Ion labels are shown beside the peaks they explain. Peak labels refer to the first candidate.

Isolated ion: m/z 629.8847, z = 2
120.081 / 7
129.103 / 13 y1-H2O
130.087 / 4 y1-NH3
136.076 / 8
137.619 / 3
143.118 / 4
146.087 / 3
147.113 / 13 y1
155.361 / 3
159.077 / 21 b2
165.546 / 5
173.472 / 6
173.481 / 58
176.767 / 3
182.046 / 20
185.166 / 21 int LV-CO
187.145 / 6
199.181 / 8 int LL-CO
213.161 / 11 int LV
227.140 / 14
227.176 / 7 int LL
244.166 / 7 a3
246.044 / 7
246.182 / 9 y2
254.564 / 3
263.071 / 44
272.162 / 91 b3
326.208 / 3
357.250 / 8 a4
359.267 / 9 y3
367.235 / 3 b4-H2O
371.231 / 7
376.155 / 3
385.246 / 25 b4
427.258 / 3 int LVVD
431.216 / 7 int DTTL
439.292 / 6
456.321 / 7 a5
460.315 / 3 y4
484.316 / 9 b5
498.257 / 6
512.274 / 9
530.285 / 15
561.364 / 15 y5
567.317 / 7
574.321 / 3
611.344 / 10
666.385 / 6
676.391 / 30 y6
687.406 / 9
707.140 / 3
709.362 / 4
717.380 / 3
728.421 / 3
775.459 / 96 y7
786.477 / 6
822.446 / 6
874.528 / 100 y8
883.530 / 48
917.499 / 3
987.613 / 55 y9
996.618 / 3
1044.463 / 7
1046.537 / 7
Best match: TGLLVVDTTLVK
Estimated probability: 99%
Close rivals: nothing close
Modifications: none
Elemental formula: C57H103N13O18
Calculated mass: 1257.7544 Da
Error: +0.4 ppm
Protein: Pyruvate ferredoxin oxidoreductase, gamma subunit, putative (DVU_1947, Q72AP5)
Neutral mass: 1257.755 Da
Residues whose order the peaks leave open: T1-G2

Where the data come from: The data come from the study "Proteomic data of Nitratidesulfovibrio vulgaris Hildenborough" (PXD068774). Sample species: Nitratidesulfovibrio vulgaris str. Hildenborough. Experimental condition: strain: Hildenborough DSM 644; material: whole cell pellet; treatment: no sulfamethoxazole; dose: 0 µM; medium: hydrogen, acetate, sulfate; time: day 31, late stationary phase; extract: tryptic digest of crude extract. The digest was prepared with trypsin. The measurements used Orbitrap Fusion as the mass spectrometer and HCD for fragmentation.